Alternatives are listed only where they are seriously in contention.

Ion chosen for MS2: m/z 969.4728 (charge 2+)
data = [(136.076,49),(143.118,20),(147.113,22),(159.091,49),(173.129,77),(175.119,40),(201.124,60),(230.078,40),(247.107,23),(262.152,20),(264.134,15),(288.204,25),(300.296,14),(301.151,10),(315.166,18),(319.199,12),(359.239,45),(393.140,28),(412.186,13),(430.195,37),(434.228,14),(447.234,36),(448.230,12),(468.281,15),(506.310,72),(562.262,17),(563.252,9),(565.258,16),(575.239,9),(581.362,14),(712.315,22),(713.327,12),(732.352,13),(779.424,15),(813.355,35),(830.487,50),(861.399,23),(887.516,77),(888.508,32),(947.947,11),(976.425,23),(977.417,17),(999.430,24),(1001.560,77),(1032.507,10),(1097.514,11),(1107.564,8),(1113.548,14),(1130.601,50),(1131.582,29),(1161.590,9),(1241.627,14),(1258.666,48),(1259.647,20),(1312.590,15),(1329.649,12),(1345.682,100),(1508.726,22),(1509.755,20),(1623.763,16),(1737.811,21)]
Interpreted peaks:
- 175.119: y1 +R
- 288.204: y2 +L
- 359.239: y3 +A
- 506.310: y4 +F
- 830.487: y7 +PNI
- 887.516: y8 +G
- 1001.560: y9 +N
- 1130.601: y10 +E
- 1258.666: y11 +Q
- 1345.682: y12 +S
- 1508.726: y13 +Y
- 1623.763: y14 +D
- 1737.811: y15 +N
- 201.124: b2 +TV
- 315.166: b3 +N
- 430.195: b4 +D
- 1113.548: y10-NH3
- 1241.627: y11-NH3
- 412.186: b4-H2O
- 575.239: b5-H2O
- 173.129: a2
- 230.078: ND internal
- 393.140: NDY internal
- 136.076: Imm-Y
Proposed peptides:
1) TVNDYSQENGPNIFALR (confidence 0.99)
PTMs: none; Mass error: +1.6 ppm; Intensity explained: 60%; Backbone bonds with an ion: 13 of 16; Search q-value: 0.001; Cleavage: one end was not made by the enzyme; Stretches of unproven order: T1-V2, P11-I13

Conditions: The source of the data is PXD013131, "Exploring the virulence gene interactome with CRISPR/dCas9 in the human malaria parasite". The analysed material came from Plasmodium falciparum 3D7. Experimental condition: strain: 3D7. The proteins were cleaved with trypsin. Spectra were acquired by HCD fragmentation; the instrument was Q Exactive HF-X.